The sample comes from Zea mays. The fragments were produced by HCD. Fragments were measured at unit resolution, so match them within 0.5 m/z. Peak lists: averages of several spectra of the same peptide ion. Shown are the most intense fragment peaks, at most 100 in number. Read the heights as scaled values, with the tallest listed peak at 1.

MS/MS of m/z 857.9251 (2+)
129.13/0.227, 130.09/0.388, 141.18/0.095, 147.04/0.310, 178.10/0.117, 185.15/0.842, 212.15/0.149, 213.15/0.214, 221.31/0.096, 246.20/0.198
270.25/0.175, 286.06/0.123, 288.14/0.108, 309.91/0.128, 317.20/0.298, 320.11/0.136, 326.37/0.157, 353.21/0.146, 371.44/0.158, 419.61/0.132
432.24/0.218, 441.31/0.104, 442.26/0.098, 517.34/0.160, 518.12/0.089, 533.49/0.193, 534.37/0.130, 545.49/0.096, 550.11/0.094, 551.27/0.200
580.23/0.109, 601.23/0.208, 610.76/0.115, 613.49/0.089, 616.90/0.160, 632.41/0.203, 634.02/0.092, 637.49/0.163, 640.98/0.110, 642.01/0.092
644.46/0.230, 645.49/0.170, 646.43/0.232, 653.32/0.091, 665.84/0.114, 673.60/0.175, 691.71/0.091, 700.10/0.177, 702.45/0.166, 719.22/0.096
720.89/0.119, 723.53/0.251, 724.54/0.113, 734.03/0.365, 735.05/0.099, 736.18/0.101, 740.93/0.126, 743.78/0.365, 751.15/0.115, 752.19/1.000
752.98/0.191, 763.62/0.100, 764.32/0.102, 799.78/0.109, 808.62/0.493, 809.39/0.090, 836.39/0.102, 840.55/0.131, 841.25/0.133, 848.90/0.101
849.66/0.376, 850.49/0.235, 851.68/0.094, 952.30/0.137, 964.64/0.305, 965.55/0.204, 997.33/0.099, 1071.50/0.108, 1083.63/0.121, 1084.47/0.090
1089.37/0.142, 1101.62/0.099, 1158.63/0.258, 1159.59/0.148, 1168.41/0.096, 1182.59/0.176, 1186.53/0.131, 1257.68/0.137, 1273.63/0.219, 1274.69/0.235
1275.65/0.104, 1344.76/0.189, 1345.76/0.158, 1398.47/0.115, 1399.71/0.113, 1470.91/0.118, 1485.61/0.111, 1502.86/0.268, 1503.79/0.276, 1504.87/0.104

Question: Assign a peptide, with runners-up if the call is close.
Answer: VIGTADGHNSMVTDAVK - 0.99

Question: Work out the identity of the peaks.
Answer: 129.13 -> y1-18 | 130.09 -> y1-17 | 147.04 -> y1 | 185.15 -> a2 | 213.15 -> b2 | 246.20 -> y2 | 270.25 -> b3 | 317.20 -> y3 | 353.21 -> b4-18 | 371.44 -> b4 | 432.24 -> y4 | 551.27 -> y10^2 | 632.41 -> y6 | 637.49 -> y12^2 | 752.19 -> y15^2 | 763.62 -> y7 | 808.62 -> y16^2 | 848.90 -> precursor-18^2 | 952.30 -> b10 | 964.64 -> y9 | 965.55 -> y9 isotope | 1083.63 -> b11 | 1084.47 -> b11 isotope | 1101.62 -> y10 | 1158.63 -> y11 | 1159.59 -> y11 isotope | 1182.59 -> b12 | 1273.63 -> y12 | 1344.76 -> y13 | 1345.76 -> y13 isotope | 1502.86 -> y15 | 1503.79 -> y15 isotope